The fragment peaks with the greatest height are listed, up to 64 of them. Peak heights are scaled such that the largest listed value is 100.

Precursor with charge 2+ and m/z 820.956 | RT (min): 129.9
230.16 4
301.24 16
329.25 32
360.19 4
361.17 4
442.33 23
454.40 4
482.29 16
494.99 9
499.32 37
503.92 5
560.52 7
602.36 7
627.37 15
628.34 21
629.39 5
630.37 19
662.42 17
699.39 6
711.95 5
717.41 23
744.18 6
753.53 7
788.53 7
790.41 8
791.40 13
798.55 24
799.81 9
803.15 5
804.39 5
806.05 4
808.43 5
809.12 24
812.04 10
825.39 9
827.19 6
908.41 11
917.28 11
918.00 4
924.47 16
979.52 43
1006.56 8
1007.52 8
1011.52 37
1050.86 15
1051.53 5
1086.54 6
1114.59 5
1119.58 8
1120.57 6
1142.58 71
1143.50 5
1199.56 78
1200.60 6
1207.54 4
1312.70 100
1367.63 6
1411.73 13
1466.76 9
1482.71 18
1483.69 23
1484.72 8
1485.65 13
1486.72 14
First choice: [TMT6plex]-VIGMSVYYPQVR (almost certain)
Molecular formula: C73[13C]4H122N17[15N]O19S
Calculated mass: 1639.8959 Da
Share of listed intensity explained: 65%
Bond coverage: 9 of 11
Measured neutral mass: 1639.897 Da
Ion assignments:
662.42  y5
825.39  y6
924.47  y7
1011.52  y8
1142.58  y9
1199.56  y10
1312.70  y11
329.25  b1
442.33  b2
630.37  b4
717.41  b5
979.52  b7
1367.63  b10
1466.76  b11
808.43  y6-NH3
699.39  b5-H2O
798.55  b6-H2O
301.24  a1
602.36  a4
788.53  a6
1114.59  a8
482.29  y4-NH3 or b3-NH3
499.32  y4 or b3
812.04  precursor-H2O^2
1143.50  y9 13C
1200.60  y10 13C

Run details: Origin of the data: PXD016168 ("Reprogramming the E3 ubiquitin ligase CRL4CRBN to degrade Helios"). This one is from Homo sapiens. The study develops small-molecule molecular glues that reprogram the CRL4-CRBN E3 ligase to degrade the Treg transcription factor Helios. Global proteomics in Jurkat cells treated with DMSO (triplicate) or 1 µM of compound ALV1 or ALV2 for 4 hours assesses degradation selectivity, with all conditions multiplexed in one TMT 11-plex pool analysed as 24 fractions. Conditions of this sample: run type: fraction series; strain: Jurkat; material: cells; health: T-cell acute lymphoblastic leukemia cell line; time: 4 hours; tmt channels: vehicle (DMSO) x3, ALV1 1 µM, ALV2 1 µM; fraction: 4. Enzyme used for proteolysis: trypsin. Instrument = Orbitrap Fusion Lumos; fragmentation = CID. Fragments were measured at unit resolution, so match them within 0.5 m/z.